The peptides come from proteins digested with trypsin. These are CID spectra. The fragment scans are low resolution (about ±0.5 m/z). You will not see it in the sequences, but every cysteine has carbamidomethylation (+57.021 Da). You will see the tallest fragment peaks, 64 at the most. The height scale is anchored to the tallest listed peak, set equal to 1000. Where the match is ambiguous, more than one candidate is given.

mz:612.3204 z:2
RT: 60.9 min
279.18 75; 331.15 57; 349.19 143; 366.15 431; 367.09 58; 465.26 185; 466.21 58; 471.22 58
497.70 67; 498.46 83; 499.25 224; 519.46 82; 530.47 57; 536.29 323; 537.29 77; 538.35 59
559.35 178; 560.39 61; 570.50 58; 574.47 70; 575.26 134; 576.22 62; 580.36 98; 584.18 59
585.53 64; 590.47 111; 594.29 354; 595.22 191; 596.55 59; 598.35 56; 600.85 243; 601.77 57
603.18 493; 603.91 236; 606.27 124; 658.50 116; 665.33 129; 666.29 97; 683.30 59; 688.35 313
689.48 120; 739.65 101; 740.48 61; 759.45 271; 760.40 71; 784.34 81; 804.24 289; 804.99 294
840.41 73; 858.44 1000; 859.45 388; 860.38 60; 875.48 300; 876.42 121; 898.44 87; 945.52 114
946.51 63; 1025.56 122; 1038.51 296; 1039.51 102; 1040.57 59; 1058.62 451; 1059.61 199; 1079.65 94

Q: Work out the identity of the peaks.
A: y2 = 279.18 | y3 = 366.15 | y4 = 465.26 | y5 = 536.29 | y6 = 665.33 | y8 = 875.48 | y9 = 1038.51 | b3 = 349.19 | b5 = 559.35 | b6 = 688.35 | b7 = 759.45 | b8 = 858.44 | b9 = 945.52 | b10 = 1058.62 | b3-H2O = 331.15 | b8-H2O = 840.41 | precursor-H2O++ = 603.18 | y3 isotope = 367.09 | y4 isotope = 466.21 | y5 isotope = 537.29 | b5 isotope = 560.39 | b6 isotope = 689.48 | b8 isotope = 859.45 | y8 isotope = 876.42 | b9 isotope = 946.51 | y9 isotope = 1039.51 | b10 isotope = 1059.61

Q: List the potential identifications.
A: GKYPLEAVSIM[Oxidation] - 99%

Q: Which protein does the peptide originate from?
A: Pyruvate kinase I (pykF, P0AD62), residues 318 to 328.

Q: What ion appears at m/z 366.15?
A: At m/z 366.15 the ion is y3, which denotes the last 3 residues (SIM), charge 1+.

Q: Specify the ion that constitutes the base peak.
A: Identity of m/z 858.44: b8 - the first 8 residues (GKYPLEAV), charge 1+.